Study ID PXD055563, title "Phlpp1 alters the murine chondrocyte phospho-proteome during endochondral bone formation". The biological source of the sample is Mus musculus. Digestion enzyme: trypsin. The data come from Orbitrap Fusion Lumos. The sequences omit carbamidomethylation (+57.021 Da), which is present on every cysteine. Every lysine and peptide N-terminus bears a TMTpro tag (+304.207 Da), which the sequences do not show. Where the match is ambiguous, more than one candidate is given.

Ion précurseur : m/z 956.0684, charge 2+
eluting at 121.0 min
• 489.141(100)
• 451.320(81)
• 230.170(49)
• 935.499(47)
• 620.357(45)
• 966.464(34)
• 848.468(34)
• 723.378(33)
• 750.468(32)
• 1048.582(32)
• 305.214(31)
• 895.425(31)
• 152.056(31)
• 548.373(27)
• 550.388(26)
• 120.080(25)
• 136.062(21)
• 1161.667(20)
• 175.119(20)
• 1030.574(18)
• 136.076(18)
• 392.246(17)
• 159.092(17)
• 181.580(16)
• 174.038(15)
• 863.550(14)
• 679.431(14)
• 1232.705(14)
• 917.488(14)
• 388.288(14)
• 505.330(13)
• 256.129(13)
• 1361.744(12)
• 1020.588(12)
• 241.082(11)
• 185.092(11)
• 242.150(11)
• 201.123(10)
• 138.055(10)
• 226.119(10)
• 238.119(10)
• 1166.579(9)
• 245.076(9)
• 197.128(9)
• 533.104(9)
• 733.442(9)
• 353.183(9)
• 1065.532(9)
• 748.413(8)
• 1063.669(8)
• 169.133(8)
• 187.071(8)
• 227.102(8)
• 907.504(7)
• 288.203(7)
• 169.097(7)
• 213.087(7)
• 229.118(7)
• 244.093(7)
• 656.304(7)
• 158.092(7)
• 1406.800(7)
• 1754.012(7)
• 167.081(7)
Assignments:
m/z 451.320: y1
m/z 550.388: y2
m/z 679.431: y3
m/z 750.468: y4
m/z 863.550: y5
m/z 1063.669: y7
m/z 1406.800: y10
m/z 392.246: b1
m/z 505.330: b2
m/z 620.357: b3
m/z 733.442: b4
m/z 848.468: b5
m/z 935.499: b6
m/z 1048.582: b7
m/z 1161.667: b8
m/z 1232.705: b9
m/z 1361.744: b10
m/z 917.488: b6-H2O
m/z 1030.574: b7-H2O
m/z 907.504: a6
m/z 1020.588: a7
m/z 305.214: cleaved tag
Best candidate: SLDLDSIIAEVK 0.99
PTMs: only the fixed ones
Chemical formula: C73[13C]14H149N15[15N]4O27
Theoretical neutral mass: 1910.1221 Da
Intensity explained: 43%
Bond coverage: 11 of 11